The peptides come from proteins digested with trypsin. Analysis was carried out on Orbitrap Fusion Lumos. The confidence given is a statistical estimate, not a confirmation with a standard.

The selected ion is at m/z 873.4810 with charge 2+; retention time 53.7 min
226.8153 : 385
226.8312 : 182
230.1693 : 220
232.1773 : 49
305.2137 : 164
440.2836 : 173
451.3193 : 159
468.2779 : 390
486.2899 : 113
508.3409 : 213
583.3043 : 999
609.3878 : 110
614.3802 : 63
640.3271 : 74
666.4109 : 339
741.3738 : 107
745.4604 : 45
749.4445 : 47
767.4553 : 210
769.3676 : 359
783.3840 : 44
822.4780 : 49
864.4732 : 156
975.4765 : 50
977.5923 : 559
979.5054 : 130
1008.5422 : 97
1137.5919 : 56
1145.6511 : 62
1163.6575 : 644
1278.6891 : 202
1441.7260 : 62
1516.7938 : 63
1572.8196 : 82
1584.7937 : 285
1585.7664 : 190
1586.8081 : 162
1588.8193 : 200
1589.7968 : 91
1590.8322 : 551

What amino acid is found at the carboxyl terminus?
Lysine (K).

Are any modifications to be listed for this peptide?
Yes, this peptide carries a TMTpro tag on the N-terminus, deamidation on N2 and a TMTpro tag on K11.

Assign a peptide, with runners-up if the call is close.
(tmtpro)-YN(deam)GEPLTGTGK(tmtpro) (almost certain)

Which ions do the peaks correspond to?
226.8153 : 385 unassigned
226.8312 : 182 unassigned
230.1693 : 220 unassigned
232.1773 : 49 unassigned
305.2137 : 164 cleaved tag
440.2836 : 173 a1
451.3193 : 159 y1
468.2779 : 390 b1
486.2899 : 113 unassigned
508.3409 : 213 y2
583.3043 : 999 b2
609.3878 : 110 y3
614.3802 : 63 unassigned
640.3271 : 74 b3
666.4109 : 339 y4
741.3738 : 107 a4
745.4604 : 45 unassigned
749.4445 : 47 y5-18
767.4553 : 210 y5
769.3676 : 359 b4
783.3840 : 44 unassigned
822.4780 : 49 unassigned
864.4732 : 156 prec-18(2+)
975.4765 : 50 unassigned
977.5923 : 559 y7
979.5054 : 130 b6
1008.5422 : 97 unassigned
1137.5919 : 56 unassigned
1145.6511 : 62 y9-18
1163.6575 : 644 y9
1278.6891 : 202 y10
1441.7260 : 62 unassigned
1516.7938 : 63 unassigned
1572.8196 : 82 unassigned
1584.7937 : 285 unassigned
1585.7664 : 190 unassigned
1586.8081 : 162 unassigned
1588.8193 : 200 unassigned
1589.7968 : 91 unassigned
1590.8322 : 551 unassigned

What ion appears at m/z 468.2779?
The ion at m/z 468.2779 is b1, corresponding to the first residue (Y), charge 1+.

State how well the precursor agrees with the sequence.
Theoretical m/z 873.4819; mass error -1.0 ppm.